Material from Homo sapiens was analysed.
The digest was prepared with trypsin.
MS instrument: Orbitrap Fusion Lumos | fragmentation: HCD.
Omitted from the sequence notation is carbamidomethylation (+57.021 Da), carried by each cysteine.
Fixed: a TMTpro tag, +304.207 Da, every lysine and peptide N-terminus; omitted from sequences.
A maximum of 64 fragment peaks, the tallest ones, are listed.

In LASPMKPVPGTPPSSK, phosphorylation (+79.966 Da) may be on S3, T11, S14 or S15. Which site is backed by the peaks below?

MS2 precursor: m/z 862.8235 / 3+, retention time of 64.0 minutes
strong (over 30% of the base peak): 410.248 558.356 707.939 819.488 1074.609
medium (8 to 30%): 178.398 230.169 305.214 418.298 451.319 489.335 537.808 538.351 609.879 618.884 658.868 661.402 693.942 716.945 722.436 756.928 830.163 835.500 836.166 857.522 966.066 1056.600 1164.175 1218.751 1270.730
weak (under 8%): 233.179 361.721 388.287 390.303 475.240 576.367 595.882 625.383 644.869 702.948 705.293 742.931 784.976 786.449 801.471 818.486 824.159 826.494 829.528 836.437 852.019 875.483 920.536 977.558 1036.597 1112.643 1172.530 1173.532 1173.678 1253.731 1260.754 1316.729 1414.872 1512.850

The modification is assigned to S3: LAS(+79.97)PMKPVPGTPPSSK. Compatible with b6^2+ at 658.868, y8 at 1074.609 and y10 at 1270.730: S3. Not compatible: T11. What is seen for y5^2+ at 410.248, y5 at 819.488 and y8 at 1074.609 fits S3 and does not fit S14. y5^2+ at 410.248, y5 at 819.488 and y8 at 1074.609 will fit S3 but will not fit S15.

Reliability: confident
Peaks accounted for: {"intact tag": 305.214, "y4^2+": 361.721, "a1": 390.303, "y5^2+": 410.248, "b1": 418.298, "y1": 451.319, "b2": 489.335, "y8^2+": 537.808, "y2": 538.351, "b3-H3PO4": 558.356, "b6-H3PO4^2+": 609.879, "y3": 625.383, "b6^2+": 658.868, "int. PMK": 661.402, "b8-H3PO4^2+": 707.939, "y4": 722.436, "b8^2+": 756.928, "b10-H3PO4^2+": 784.976, "b5-H3PO4": 786.449, "y5-H2O": 801.471, "y5": 819.488, "p-H3PO4^3+": 830.163, "b11-H3PO4^2+": 835.500, "y11^2+": 852.019, "int. PMKPV": 857.522, "b11-H2O^2+": 875.483, "y6": 920.536, "y13^2+": 966.066, "y7": 977.558, "y8-H2O": 1056.600, "y8": 1074.609, "y9": 1173.678, "b6-H3PO4": 1218.751, "y10": 1270.730, "b6": 1316.729, "b8-H3PO4": 1414.872, "b8": 1512.850}